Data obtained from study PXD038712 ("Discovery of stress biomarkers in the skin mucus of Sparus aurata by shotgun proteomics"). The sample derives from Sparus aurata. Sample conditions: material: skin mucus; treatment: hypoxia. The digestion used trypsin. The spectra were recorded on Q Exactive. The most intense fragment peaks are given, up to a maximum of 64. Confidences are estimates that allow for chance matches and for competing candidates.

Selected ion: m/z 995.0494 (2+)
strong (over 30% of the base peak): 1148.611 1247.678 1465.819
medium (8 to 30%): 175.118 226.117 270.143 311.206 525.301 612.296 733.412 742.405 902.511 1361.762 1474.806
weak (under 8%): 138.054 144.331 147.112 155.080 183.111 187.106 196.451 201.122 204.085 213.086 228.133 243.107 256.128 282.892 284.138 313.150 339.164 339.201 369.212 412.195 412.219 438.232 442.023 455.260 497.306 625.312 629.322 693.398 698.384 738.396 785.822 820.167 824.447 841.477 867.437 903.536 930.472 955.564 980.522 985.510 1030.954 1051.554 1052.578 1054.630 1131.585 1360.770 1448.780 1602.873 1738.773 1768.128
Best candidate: ISSVQNIVPALEIANQHR
Posterior probability: 0.99
Elemental formula: C86H145N27O27; Calculated mass: 1988.0803 Da; Error: +2.0 ppm; Bonds covered: 12 of 17; Neutral mass: 1988.084 Da
What each peak is: 1148.61: y_10 | 1247.68: y_11 | 175.12: y_1 | 612.30: b_6-NH3 | 1474.81: y_13 | 742.41: b_7 | 270.14: b_3-H2O | 629.32: b_6 | 867.44: y_7 | 369.21: b_4-H2O | 455.26: internal-VQNI | 625.31: y_5 | 187.11: internal-SV | 1602.87: y_14 | 1131.59: y_10-NH3 | 228.13: internal-VQ | 243.11: internal-QN | 738.40: y_6 | 201.12: b_2 | 841.48: b_8 | 1051.55: y_9 | 1360.77: y_12 | 980.52: y_8 | 183.11: b_2-H2O | 824.45: b_8-NH3